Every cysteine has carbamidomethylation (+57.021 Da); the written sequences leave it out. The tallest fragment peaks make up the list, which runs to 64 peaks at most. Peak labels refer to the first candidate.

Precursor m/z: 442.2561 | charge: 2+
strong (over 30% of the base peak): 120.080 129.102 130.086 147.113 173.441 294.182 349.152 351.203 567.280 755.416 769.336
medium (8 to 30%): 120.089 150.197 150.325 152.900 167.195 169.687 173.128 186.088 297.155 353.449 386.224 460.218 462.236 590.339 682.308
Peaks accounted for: 129.102 -> y1-H2O, 294.182 -> y2, 147.113 -> y1, 120.080 -> imm. F, 130.086 -> y1-NH3, 349.152 -> int. GQY, 755.416 -> y6, 297.155 -> b3-NH3, 590.339 -> b5, 460.218 -> b4-NH3, 462.236 -> int. GQYI
Likeliest peptide: KGQYIFK
Match confidence: 0.60
Other contenders: -
Another precursor seems to contribute: ISDSEGFK, charge 2, m/z 441.71; its peaks: 351.203 -> y3, 567.280 -> y5, 682.308 -> y6, 769.336 -> y7

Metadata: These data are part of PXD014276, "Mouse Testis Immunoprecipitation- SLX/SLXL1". The biological material was derived from Mus musculus. The sample: material: testis lysate; treatment: SLX/SLXL1 antibody immunoprecipitation. The digesting enzyme was trypsin. Ions fragmented via HCD.